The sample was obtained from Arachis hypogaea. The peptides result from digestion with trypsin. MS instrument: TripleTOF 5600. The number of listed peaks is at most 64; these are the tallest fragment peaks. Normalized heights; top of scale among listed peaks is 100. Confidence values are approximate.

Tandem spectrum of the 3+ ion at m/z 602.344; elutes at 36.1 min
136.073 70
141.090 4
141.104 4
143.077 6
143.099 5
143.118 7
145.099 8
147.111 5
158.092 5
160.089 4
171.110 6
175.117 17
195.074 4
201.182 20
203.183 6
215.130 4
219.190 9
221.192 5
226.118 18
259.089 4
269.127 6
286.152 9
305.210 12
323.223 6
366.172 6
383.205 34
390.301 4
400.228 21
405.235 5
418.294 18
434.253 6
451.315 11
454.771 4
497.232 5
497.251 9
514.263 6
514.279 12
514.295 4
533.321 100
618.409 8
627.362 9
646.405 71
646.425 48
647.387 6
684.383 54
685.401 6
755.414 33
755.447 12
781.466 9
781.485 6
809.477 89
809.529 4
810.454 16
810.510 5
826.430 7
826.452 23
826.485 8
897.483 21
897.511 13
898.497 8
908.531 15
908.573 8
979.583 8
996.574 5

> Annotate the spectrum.
175.117  y1
400.228  y3
514.279  y4
627.362  y5
684.383  y6
755.414  y7
826.452  y8
897.483  y9
996.574  y10
418.294  b1
533.321  b2
646.405  b3
809.477  b4
908.531  b5
979.583  b6
158.092  y1-NH3
286.152  y2-NH3
383.205  y3-NH3
497.251  y4-NH3
390.301  a1
618.409  a3
226.118  internal-PQ
136.073  immonium Y
305.210  whole tag

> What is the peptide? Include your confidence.
(+304.21)-LDLYVAAAGINPQR
Match probability: 99%
Alternative assignments: n/a

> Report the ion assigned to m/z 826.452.
Assignment for m/z 826.452: y8, i.e. the last 8 residues (AAGINPQR), charge 1+.

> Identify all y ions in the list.
y1, y3, y4, y5, y6, y7, y8, y9 and y10.